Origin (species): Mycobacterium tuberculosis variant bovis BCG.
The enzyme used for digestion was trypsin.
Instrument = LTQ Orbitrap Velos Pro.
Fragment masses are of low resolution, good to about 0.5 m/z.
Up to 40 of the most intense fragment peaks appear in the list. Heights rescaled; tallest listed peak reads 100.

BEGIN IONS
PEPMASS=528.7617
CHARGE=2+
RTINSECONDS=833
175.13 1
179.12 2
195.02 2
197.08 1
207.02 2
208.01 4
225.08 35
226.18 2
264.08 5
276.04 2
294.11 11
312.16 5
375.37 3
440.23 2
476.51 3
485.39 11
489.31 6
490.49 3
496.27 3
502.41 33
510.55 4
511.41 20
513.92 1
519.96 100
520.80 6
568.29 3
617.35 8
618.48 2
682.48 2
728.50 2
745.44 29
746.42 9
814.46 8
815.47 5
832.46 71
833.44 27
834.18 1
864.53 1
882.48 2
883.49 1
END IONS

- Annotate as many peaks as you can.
  175.13	y1
225.08	b2
294.11	b3-H2O
312.16	b3
375.37	y3
440.23	b4
485.39	y8++
489.31	y4
519.96	p-H2O++
568.29	b5
617.35	y5
618.48	y5 isotope
745.44	y6
746.42	y6 isotope
814.46	y7-H2O
832.46	y7
833.44	y7 isotope
882.48	b8
883.49	b8 isotope

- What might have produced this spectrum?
  SHSQQNSIR (near certain)

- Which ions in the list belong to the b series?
  b2, b3, b4, b5 and b8.

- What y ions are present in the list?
  y1, y3, y4, y5, y6, y7 and y8.

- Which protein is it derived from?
  Beta lactamase like protein (DKC2_0435, A0A045J3G1), residues 220 to 228 (not unique: other genes encoding it, 6).